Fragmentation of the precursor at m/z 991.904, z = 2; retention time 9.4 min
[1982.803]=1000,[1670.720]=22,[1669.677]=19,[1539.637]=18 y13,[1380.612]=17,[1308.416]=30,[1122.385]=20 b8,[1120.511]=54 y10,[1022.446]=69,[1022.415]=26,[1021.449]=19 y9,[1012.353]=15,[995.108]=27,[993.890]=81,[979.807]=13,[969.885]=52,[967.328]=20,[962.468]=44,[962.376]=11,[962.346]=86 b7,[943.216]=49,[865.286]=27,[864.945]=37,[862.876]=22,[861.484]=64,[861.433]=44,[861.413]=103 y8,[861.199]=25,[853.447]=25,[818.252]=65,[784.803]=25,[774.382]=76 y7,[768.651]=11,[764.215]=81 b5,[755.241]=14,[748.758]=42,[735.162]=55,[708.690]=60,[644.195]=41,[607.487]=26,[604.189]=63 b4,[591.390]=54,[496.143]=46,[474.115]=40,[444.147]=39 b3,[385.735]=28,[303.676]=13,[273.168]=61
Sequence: (cam)-C(cam)PEC(cam)C(cam)VVC(cam)SPGSFNPR (weak)
Neutral mass: 1981.793 Da

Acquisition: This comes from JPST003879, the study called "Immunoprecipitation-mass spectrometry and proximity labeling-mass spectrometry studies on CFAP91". The sample was taken from Mus musculus. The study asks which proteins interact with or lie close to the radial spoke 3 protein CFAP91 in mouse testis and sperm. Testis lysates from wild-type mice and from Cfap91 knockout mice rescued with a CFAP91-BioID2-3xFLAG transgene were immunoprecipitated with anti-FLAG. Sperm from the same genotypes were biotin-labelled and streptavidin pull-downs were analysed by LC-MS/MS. Sample conditions: method: nanoLC-MS/MS, timsTOF Pro. The peptides come from proteins digested with trypsin.